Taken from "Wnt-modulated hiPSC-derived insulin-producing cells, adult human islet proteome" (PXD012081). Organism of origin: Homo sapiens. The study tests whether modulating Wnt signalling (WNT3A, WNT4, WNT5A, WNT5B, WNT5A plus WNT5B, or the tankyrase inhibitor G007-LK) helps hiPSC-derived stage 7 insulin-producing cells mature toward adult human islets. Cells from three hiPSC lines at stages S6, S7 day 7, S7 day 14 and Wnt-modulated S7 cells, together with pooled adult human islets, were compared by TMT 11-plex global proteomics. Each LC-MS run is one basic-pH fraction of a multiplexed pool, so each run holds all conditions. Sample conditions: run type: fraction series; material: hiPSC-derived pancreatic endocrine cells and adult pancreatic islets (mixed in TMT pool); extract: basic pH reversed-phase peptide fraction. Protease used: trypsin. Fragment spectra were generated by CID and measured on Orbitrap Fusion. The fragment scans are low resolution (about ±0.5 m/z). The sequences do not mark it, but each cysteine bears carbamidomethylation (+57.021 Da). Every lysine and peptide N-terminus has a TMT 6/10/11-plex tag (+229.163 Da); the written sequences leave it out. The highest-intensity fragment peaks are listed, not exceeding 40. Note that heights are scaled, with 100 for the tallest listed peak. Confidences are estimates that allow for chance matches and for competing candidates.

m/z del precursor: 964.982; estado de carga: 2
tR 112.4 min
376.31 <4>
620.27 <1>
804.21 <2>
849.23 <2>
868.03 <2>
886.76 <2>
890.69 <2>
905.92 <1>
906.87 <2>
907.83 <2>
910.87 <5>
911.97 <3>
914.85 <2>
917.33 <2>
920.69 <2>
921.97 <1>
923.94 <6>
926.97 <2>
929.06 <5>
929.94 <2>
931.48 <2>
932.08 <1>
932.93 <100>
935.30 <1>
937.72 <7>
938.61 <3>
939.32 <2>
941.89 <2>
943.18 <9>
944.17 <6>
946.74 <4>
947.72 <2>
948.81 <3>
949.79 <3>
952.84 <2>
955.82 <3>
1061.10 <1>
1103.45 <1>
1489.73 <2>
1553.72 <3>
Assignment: QMSCLM[Oxidation]EALEDK (0.85)
PTMs: oxidation on M6
Calculated monoisotopic mass: 1927.9459 Da
Explained intensity: 2%
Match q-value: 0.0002
Source protein: Golgi apparatus protein 1 (GLG1, Q92896)
Protein's organism: Homo sapiens
Stretches of unproven order: Q1-D11
Ion assignments: 376.31 [y1]